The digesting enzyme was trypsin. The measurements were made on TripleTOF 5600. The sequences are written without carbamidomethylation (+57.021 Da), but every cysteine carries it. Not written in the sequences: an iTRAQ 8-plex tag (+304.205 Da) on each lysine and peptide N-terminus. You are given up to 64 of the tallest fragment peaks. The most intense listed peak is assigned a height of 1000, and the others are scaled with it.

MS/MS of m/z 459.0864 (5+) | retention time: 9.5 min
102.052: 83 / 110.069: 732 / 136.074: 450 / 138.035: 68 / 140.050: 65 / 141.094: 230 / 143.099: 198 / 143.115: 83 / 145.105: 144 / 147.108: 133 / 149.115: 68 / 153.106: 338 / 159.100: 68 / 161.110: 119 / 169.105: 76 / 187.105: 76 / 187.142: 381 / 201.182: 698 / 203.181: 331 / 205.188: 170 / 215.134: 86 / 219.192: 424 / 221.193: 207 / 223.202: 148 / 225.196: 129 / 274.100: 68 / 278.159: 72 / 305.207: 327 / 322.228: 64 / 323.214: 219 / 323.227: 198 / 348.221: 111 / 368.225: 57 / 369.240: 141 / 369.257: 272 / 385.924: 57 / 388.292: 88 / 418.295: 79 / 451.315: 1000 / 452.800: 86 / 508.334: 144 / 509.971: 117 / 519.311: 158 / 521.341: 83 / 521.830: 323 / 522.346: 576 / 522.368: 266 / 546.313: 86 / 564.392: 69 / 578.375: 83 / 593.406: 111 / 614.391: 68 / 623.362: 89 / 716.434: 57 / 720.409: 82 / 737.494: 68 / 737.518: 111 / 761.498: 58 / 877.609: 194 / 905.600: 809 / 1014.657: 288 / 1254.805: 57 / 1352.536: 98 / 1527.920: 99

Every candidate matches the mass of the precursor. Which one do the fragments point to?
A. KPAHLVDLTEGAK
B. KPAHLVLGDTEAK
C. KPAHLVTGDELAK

Best fit: C

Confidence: firm
Peaks accounted for: 110.069 immonium H, 274.100 int. TGD, 348.221 b4+++, 369.257 b1++, 385.924 b5+++, 451.315 y1+, 509.971 b9+++, 521.830 b4++, 522.346 y2+, 578.375 b5++, 720.409 y11-H2O++, 737.518 b1+, 877.609 a3+, 905.600 b3+, 1254.805 b6+, 1527.920 b9+